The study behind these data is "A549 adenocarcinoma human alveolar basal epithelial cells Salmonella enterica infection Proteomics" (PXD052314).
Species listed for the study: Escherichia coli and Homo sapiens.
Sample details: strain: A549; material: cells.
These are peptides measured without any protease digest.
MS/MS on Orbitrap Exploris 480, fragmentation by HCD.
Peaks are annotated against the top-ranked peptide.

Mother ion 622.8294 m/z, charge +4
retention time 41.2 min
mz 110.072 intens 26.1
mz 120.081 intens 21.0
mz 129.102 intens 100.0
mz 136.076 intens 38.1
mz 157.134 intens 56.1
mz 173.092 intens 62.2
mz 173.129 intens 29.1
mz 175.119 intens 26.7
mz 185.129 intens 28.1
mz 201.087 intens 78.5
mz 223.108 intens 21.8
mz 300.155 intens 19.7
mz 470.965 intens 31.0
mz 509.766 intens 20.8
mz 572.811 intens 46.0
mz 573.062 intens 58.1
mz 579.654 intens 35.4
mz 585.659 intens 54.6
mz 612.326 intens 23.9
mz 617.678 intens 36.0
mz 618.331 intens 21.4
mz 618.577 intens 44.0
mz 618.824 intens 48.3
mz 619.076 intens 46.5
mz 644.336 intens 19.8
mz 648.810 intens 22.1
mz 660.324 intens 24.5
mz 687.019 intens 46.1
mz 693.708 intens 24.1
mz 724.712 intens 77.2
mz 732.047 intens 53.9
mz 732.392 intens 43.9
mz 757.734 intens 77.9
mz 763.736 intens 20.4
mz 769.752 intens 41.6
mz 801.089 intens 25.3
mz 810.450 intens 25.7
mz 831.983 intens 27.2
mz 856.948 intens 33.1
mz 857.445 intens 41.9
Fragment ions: 175.119 -> y1 +R; 509.766 -> y8++; 572.811 -> y18++++; 201.087 -> b2 +AE; 300.155 -> b3 +V; 856.948 -> b14++; 660.324 -> y5-NH3; 173.092 -> a2; 618.331 -> prec-H2O++++; 618.577 -> prec-NH3++++; 120.081 -> imm. F; 573.062 -> y18++++ iso1; 618.824 -> prec-NH3++++ iso1; 619.076 -> prec-NH3++++ iso2; 857.445 -> b14++ iso1
Suggested sequence: AEVLQNNRRLFEQNVQRSMR (fairly high, 90%)
Mods: none
Calculated monoisotopic mass: 2487.2877 Da
Mass error: +0.3 ppm
Share of listed intensity explained: 38%
Backbone bonds with an ion: 5 of 19
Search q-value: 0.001
Protein match: NEDD8-conjugating enzyme Ubc12 (UBE2M, P61081)
Protein's organism: Homo sapiens
Observed mass: 2487.288 Da
Residues the ladder does not order: A1-E2, L4-E12, Q13-N14, V15-M19